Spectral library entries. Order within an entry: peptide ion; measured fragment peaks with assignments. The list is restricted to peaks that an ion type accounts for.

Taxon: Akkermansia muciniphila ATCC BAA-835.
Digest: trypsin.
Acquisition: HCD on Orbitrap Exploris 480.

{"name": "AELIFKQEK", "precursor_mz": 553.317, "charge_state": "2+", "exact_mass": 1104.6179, "productMz": [102.055, 120.081, 129.102, 130.086, 147.113, 173.092, 201.087, 314.171, 404.219, 453.281, 471.255, 532.312, 544.313, 544.801, 679.377, 792.463, 905.548], "h": [506, 103, 999, 116, 284, 361, 544, 248, 117, 151, 121, 163, 106, 143, 494, 289, 184], "assignment": ["E immonium", "F immonium", "y(1)-H2O", "y(1)-NH3", "y(1)", "a(2)", "b(2)", "b(3)", "y(3)", "y(7)²⁺", "b(8)-H2O²⁺", "y(4)", "precursor-H2O²⁺", "precursor-NH3²⁺", "y(5)", "y(6)", "y(7)"]}
Estimated probability: 0.99

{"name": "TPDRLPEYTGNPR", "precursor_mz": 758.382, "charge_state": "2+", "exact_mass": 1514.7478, "productMz": [175.119, 255.145, 272.171, 453.209, 470.237, 566.292, 583.318, 601.817, 650.817, 659.329, 699.342, 707.348, 749.377, 749.871, 809.421, 933.445, 1046.526, 1244.588], "h": [136, 291, 140, 85, 164, 96, 102, 999, 144, 209, 71, 196, 472, 622, 167, 595, 254, 248], "assignment": ["y(1)", "y(2)-NH3", "y(2)", "b(4)-NH3", "b(4)", "b(5)-NH3", "b(5)", "y(10)²⁺", "y(11)-NH3²⁺", "y(11)²⁺", "y(12)-NH3²⁺", "y(6)", "precursor-H2O²⁺", "precursor-NH3²⁺", "b(7)", "y(8)", "y(9)", "b(11)"]}
Estimated probability: 0.99

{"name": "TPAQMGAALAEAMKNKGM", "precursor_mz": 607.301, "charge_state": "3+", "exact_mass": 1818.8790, "productMz": [101.071, 102.055, 104.053, 169.098, 171.113, 199.108, 200.103, 201.087, 260.107, 270.145, 297.156, 335.174, 390.199, 398.203, 449.216, 490.238, 546.778, 573.618, 577.313, 582.302, 646.329, 657.305, 708.355, 710.329, 711.320, 711.848, 728.339, 766.878, 767.367, 775.877, 779.394, 811.400, 841.426, 908.435, 979.469, 1092.555], "h": [264, 318, 326, 229, 726, 678, 498, 253, 204, 342, 438, 223, 366, 448, 332, 370, 228, 725, 625, 209, 661, 332, 685, 294, 198, 762, 966, 276, 496, 332, 768, 440, 490, 647, 999, 305], "assignment": ["Q immonium", "E immonium", "M immonium", "int. PA", "a(2)", "b(2)", "int. AQ", "int. AE", "int. QM", "b(3)", "int. PAQ", "y(3)", "y(7)²⁺", "b(4)", "y(4)", "y(9)²⁺", "y(10)²⁺", "y(17)³⁺", "y(5)", "y(11)²⁺", "y(13)²⁺", "b(7)", "y(6)", "b(8)-H2O", "b(8)-NH3", "y(14)²⁺", "b(8)", "y(15)-H2O²⁺", "y(15)-NH3²⁺", "y(15)²⁺", "y(7)", "y(16)²⁺", "b(9)", "y(8)", "y(9)", "y(10)"]}
Estimated probability: 0.99

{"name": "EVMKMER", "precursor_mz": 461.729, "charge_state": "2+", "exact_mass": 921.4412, "productMz": [102.055, 104.053, 112.087, 158.092, 175.119, 201.123, 211.108, 229.118, 260.142, 273.640, 282.152, 304.161, 339.161, 347.672, 397.207, 418.176, 435.202, 452.723, 546.274, 563.297, 601.284, 677.307, 694.338, 730.328, 793.405], "h": [45, 218, 24, 25, 194, 626, 70, 183, 109, 48, 110, 111, 33, 268, 110, 36, 624, 845, 46, 709, 38, 63, 999, 19, 40], "assignment": ["a(1)", "M immonium", "R-NH3 immonium", "y(1)-NH3", "y(1)", "a(2)", "b(2)-H2O", "b(2)", "int. MK", "y(4)-NH3²⁺", "y(4)²⁺", "y(2)", "y(5)-NH3²⁺", "y(5)²⁺", "y(6)²⁺", "y(3)-NH3", "y(3)", "precursor-H2O²⁺", "y(4)-NH3", "y(4)", "b(5)-H2O", "y(5)-NH3", "y(5)", "b(6)-H2O", "y(6)"]}
Estimated probability: 0.99